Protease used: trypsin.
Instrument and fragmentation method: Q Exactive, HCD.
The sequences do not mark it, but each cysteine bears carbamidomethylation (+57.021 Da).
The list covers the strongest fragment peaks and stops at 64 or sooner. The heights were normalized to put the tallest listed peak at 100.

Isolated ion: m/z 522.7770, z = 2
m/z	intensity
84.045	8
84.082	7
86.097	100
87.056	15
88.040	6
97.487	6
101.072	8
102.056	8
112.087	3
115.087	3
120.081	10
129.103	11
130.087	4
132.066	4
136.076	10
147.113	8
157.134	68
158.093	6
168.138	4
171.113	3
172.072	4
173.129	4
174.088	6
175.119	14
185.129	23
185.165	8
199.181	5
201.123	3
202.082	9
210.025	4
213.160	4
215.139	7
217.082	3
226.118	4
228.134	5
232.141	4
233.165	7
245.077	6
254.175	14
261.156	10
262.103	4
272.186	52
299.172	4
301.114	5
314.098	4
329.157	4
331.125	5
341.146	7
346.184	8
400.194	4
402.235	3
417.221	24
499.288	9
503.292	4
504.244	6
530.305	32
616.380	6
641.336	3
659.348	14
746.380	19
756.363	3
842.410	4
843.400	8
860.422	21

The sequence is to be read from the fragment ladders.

For precursor m/z 522.7770 and charge 2+: neutral mass 1043.539 Da.

y ladder (C-terminus first), start = water + proton (19.018):
y1 175.119: +156.101 = R
y2 232.141: +57.022 = G
y3 346.184: +114.043 = N
y4 417.221: +71.037 = A
y5 530.305: +113.084 = L/I
y6 659.348: +129.043 = E
y7 746.380: +87.032 = S
y8 860.422: +114.042 = N
Remainder from the last y ion to MH+: 184.12 = a gap that fits A + L/I (order open)

b-ion ladder, read starting at the N-terminus, from a single proton (1.007):
b2 185.129: +184.122 = a gap that fits A + L/I (order open)
b3 299.172: +114.043 = N

Reading, N- to C-terminus: <184.122>NSELANGR (unresolved stretches are given as masses). Leu and Ile weigh the same, so both are written L.

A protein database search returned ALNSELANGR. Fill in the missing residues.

Gap 184.122 -> AL (184.121)
Whole peptide: calculated 1043.536 Da, measured 1043.539.

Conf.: near certain, 99%
Matched peaks: 175.12 -> y1, 232.14 -> y2, 346.18 -> y3, 417.22 -> y4, 530.31 -> y5, 659.35 -> y6, 746.38 -> y7, 860.42 -> y8, 185.13 -> b2, 299.17 -> b3, 158.09 -> y1-NH3, 329.16 -> y3-NH3, 400.19 -> y4-NH3, 641.34 -> y6-H2O, 842.41 -> y8-H2O, 843.40 -> y8-NH3, 157.13 -> a2, 172.07 -> NG internal, 174.09 -> NS-CO internal, 202.08 -> NS internal, 217.08 -> SE internal, 228.13 -> LN internal, 331.13 -> NSE internal, 84.05 -> immonium E-H2O, 86.10 -> immonium L/I, 87.06 -> immonium N, 102.06 -> immonium E, 112.09 -> immonium R-NH3